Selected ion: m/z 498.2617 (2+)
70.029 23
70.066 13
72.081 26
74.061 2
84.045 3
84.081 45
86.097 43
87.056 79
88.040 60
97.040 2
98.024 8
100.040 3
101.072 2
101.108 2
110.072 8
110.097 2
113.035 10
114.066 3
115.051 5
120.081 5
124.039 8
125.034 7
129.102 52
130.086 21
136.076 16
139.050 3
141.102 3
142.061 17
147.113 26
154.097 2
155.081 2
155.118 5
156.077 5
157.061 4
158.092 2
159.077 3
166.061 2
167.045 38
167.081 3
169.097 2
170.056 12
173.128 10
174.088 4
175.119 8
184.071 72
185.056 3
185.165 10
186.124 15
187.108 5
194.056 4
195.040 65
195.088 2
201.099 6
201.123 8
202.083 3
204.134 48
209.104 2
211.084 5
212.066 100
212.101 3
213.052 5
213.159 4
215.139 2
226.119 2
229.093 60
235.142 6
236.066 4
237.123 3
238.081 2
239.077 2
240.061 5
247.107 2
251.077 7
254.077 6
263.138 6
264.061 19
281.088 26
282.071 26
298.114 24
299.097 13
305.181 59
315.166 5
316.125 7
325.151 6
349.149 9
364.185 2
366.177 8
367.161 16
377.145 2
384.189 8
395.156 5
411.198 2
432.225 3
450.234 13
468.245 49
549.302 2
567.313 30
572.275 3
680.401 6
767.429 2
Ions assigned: 147.113 = y1; 204.134 = y2; 305.181 = y3; 468.245 = y4; 567.313 = y5; 680.401 = y6; 767.429 = y7; 229.093 = b2; 316.125 = b3; 129.102 = y1-H2O; 130.086 = y1-NH3; 186.124 = y2-H2O; 187.108 = y2-NH3; 450.234 = y4-H2O; 549.302 = y5-H2O; 211.084 = b2-H2O; 212.066 = b2-NH3; 298.114 = b3-H2O; 299.097 = b3-NH3; 411.198 = b4-H2O; 87.056 = a1; 201.099 = a2; 159.077 = internal TG; 173.128 = internal SL-CO; 174.088 = internal NS-CO; 184.071 = internal NS-H2O; 185.165 = internal LV-CO; 201.123 = internal SL; 202.083 = internal NS; 213.159 = internal LV; 235.142 = internal VY-CO; 263.138 = internal VY; 315.166 = internal NSL; 364.185 = internal VYT; 72.081 = immonium V; 74.061 = immonium T; 84.081 = immonium K-NH3; 86.097 = immonium L/I; 101.108 = immonium K; 136.076 = immonium Y
Top hit: NNSLVYTGK
Match confidence: almost certain, 99%
Modified residues: none | Monoisotopic mass: 994.5084 Da | Matched intensity: 63% | Bonds covered: 7 of 8 | Precursor neutral mass: 994.509 Da | Order taken from the database: none

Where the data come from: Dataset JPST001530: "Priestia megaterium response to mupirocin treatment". Species of origin: Priestia megaterium NBRC 15308 = ATCC 14581. Recorded for this sample: strain: NBRC 15308 (ATCC 14581). Proteins were cut into peptides with trypsin. MS used: Q Exactive.